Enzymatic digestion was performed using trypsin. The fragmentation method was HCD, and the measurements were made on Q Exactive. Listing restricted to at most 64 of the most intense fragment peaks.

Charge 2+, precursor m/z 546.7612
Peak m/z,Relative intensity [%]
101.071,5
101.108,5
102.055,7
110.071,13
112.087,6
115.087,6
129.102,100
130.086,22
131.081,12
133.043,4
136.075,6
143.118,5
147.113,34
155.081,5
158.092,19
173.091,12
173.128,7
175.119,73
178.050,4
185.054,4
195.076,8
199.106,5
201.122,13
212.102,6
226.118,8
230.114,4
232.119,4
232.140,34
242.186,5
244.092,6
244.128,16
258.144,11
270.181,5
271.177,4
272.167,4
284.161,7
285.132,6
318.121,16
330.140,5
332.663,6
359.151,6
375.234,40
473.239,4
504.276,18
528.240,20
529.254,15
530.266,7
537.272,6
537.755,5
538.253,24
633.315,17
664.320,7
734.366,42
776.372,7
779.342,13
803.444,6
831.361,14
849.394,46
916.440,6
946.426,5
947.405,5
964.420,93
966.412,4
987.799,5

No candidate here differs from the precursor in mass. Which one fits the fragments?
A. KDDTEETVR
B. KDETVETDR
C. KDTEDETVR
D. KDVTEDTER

A fits best.

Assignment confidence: confident
Marked peaks:
101.108	a1
102.055	imm E
112.087	imm R-NH3
158.092	y1-NH3
173.128	internal TV-CO
175.119	y1
201.122	internal TV
226.118	b2-H2O
244.128	b2
359.151	b3
375.234	y3
504.276	y4
537.755	parent-H2O^2
538.253	parent-NH3^2
633.315	y5
734.366	y6
849.394	y7
964.420	y8